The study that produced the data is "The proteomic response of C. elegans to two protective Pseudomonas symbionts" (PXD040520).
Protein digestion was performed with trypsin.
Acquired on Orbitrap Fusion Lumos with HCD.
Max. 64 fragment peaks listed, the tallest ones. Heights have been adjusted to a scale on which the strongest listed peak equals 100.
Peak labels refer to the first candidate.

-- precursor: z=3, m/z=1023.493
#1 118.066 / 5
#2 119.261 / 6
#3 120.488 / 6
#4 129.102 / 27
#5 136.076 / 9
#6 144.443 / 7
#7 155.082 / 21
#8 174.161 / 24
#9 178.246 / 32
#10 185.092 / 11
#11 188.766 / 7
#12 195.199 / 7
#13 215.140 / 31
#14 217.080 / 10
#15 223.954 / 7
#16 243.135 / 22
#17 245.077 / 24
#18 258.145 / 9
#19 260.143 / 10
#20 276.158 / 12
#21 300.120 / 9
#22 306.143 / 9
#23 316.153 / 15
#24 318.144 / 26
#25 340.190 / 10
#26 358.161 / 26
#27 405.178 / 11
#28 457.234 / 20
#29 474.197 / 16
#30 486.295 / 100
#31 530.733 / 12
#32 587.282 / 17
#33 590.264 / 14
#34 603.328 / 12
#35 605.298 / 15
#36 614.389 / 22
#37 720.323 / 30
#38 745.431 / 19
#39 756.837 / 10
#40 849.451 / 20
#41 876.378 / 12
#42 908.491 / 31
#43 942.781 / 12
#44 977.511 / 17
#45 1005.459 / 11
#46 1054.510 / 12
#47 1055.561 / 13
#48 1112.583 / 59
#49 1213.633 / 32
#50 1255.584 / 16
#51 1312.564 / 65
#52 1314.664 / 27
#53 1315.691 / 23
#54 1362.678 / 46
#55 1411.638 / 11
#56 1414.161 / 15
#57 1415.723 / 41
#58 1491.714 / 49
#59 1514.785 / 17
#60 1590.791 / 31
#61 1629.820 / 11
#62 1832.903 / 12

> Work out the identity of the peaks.
276.158  y(2)
486.295  y(4)
614.389  y(5)
745.431  y(6)
908.491  y(7)
1055.561  y(8)
1112.583  y(9)
1213.633  y(10)
1314.664  y(11)
1415.723  y(12)
1514.785  y(13)
1629.820  y(14)
942.781  y(26)^3+
243.135  b(2)
340.190  b(3)
129.102  y(1)-H2O
258.145  y(2)-H2O
215.140  a(2)
306.143  internal TGF
316.153  internal SID
318.144  internal PGY
405.178  internal PGYS
605.298  internal PGYSSI
136.076  imm(Y)

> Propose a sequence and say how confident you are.
  IEPGYSSIDSSTTTDVTTTGFYMKPLEK	confident, 99%